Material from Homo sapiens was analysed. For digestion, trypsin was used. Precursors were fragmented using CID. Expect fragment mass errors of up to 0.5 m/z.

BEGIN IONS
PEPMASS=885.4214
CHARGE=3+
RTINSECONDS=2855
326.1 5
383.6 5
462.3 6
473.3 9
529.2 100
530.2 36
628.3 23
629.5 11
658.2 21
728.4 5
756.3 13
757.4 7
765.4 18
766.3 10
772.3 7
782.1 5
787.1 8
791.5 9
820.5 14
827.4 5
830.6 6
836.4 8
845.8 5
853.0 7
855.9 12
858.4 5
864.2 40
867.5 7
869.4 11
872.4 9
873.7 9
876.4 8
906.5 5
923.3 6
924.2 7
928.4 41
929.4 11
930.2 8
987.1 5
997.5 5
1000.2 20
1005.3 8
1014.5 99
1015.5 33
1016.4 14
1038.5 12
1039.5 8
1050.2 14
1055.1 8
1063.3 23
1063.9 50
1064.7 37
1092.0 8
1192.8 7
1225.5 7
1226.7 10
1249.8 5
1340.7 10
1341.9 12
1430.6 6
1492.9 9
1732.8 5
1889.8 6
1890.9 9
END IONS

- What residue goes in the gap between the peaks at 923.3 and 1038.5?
  The spacing comes out at 115.2. That corresponds to aspartate (D), residue mass 115.0.

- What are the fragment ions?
  - 462.3: y8^2
- 473.3: b3
- 529.2: y4
- 530.2: y4 13C
- 628.3: y5
- 658.2: y11^2
- 728.4: a5
- 756.3: b5
- 757.4: b5 13C
- 765.4: y6
- 766.3: y6 13C
- 820.5: y14^2
- 836.4: y7
- 864.2: y15^2
- 906.5: y8-NH3
- 923.3: y8
- 928.4: b7
- 929.4: b7 13C
- 997.5: b8-H2O
- 1038.5: y9
- 1039.5: y9 13C
- 1063.9: b18^2
- 1225.5: b10
- 1340.7: b11
- 1889.8: b16

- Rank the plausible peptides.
  [TMT6plex]-GVSPWGDSPIDFEDSAHVPC[Carbamidomethyl]PR (confidence 0.99)

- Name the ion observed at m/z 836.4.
  m/z 836.4 is identified as y7, representing the last 7 residues (AHVPCPR), charge 1+.

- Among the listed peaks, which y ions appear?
  y4, y5, y6, y7, y8, y9, y11, y14 and y15.

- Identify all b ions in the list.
  b3, b5, b7, b10, b11, b16 and b18.

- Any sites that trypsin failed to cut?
  Missed sites: 0.